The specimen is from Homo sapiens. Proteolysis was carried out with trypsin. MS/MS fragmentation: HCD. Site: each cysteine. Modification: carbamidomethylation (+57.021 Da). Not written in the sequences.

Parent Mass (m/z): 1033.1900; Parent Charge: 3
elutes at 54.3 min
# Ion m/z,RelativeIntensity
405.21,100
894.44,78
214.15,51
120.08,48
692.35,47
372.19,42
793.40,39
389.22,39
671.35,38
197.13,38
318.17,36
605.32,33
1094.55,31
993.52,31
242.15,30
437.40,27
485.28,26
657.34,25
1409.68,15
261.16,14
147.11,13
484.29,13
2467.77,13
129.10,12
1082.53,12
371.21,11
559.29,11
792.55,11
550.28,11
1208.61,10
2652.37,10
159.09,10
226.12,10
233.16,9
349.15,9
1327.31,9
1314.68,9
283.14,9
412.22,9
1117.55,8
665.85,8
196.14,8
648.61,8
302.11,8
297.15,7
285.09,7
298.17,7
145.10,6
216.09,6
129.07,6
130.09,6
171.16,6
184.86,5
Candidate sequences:
- QIFLWDVNTLTALTASNNTVTTSSLSGNK as its M+1 isotope, 85%
- something else, 15%
Mods: none
Elemental formula: C135H218N36O47
Calculated monoisotopic mass: 3095.5775 Da
Share of listed intensity explained: 71%
Bond coverage: 15 of 28
Species: Homo sapiens
Precursor neutral mass: 3096.548 Da (M+1 peak)
Peaks accounted for:
405.21 y4
894.44 y9
214.15 a2
120.08 immonium F
692.35 y7
372.19 b3-NH3
793.40 y8
389.22 b3
671.35 b5-NH3
318.17 y3
605.32 y6
1094.55 y11
993.52 y10
242.15 b2
1409.68 y14
261.16 y2
147.11 y1
484.29 b4-H2O
129.10 y1-H2O
371.21 b3-H2O
1208.61 y12
159.09 immonium W
1117.55 b9
302.11 internal-WD
216.09 internal-NT
130.09 y1-NH3